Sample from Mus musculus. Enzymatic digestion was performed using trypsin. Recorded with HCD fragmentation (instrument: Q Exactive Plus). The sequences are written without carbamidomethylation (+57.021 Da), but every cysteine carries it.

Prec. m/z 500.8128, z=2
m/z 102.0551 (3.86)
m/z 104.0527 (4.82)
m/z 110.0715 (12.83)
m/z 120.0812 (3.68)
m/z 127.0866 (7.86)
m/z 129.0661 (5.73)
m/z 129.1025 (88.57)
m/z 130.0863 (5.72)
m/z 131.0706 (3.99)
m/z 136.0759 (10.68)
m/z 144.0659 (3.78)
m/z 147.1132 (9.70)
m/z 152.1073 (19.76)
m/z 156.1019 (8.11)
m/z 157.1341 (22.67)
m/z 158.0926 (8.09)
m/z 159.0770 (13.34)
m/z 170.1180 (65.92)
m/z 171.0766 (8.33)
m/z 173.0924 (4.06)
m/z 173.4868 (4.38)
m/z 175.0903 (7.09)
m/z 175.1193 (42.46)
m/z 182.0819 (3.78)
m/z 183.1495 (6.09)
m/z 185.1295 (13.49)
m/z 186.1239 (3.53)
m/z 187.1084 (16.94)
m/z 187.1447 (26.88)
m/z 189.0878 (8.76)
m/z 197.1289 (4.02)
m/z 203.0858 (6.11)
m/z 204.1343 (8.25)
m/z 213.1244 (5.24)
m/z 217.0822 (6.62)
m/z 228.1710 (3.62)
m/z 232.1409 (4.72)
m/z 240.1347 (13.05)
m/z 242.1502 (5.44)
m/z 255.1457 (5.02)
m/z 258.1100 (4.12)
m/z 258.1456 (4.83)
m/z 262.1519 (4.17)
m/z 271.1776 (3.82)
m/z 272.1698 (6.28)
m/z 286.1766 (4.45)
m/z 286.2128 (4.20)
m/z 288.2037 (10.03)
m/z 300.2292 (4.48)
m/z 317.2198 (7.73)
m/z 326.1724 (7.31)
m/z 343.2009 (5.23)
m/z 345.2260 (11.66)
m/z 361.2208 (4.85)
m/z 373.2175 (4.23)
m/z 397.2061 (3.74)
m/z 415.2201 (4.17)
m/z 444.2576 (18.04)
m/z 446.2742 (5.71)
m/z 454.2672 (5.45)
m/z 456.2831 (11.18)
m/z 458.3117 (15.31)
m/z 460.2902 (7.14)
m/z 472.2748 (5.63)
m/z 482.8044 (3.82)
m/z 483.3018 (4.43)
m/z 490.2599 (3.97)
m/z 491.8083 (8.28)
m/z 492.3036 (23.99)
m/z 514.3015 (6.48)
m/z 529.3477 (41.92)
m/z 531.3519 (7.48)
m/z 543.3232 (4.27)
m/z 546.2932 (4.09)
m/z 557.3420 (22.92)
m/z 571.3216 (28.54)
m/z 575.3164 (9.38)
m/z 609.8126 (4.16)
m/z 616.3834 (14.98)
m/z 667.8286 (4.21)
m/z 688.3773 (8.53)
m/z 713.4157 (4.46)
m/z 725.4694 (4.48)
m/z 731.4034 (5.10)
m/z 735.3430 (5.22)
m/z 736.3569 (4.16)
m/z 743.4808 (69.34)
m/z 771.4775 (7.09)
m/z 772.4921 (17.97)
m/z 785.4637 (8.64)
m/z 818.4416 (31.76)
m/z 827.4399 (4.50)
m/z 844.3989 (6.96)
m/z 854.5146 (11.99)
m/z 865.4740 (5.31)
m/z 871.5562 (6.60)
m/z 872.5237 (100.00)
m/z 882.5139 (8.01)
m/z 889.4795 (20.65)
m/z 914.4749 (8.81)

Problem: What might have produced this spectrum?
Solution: KEK[hydroxyisobutyryl]ALGIR (good)

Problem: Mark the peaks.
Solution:
872.5237 y7
743.4808 y6
175.1193 y1
529.3477 y5
492.3036 precursor-NH3++
458.3117 y4
240.1347 b2-H2O
854.5146 y7-H2O
345.2260 y3
456.2831 int(K[hydroxyisobutyryl]ALG)
288.2037 y2
491.8083 precursor-H2O++
158.0926 y1-NH3
472.2748 b3
454.2672 b3-H2O
242.1502 int(ALG)
258.1456 b2
713.4157 b6
415.2201 int(EK[hydroxyisobutyryl]A)
102.0551 E immonium
271.1776 y2-NH3

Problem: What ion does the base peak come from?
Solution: At m/z 872.5237: y7, corresponding to the last 7 residues (EKALGIR), charge 1+.